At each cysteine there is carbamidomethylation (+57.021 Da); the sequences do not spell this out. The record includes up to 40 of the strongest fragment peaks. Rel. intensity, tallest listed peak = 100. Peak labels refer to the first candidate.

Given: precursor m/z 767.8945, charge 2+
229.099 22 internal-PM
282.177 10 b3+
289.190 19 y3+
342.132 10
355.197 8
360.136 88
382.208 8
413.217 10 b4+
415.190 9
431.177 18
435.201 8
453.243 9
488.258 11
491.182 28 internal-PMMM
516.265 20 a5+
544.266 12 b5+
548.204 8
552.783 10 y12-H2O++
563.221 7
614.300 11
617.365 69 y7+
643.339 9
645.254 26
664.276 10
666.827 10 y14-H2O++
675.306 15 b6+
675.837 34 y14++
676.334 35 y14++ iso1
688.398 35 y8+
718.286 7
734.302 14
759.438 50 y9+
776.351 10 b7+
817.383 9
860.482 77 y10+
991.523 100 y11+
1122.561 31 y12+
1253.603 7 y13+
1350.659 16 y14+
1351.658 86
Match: ALPMMMTAAGTVAAAK 99%
Modified residues: none | Chemical formula: C65H115N17O19S3 | Explained intensity: 63% | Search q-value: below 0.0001 | Protein match: NAD(P) transhydrogenase subunit alpha part 1 (CCNA_03414, A0A0H3CC88) | Taxon: Caulobacter vibrioides

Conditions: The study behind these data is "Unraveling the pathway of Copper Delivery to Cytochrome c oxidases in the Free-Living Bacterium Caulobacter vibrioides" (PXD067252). Sampled organism(s): Caulobacter vibrioides NA1000. Conditions of this sample: strain: NA1000; material: whole cells. Enzyme used for proteolysis: trypsin. The mass spectrometer was timsTOF Pro.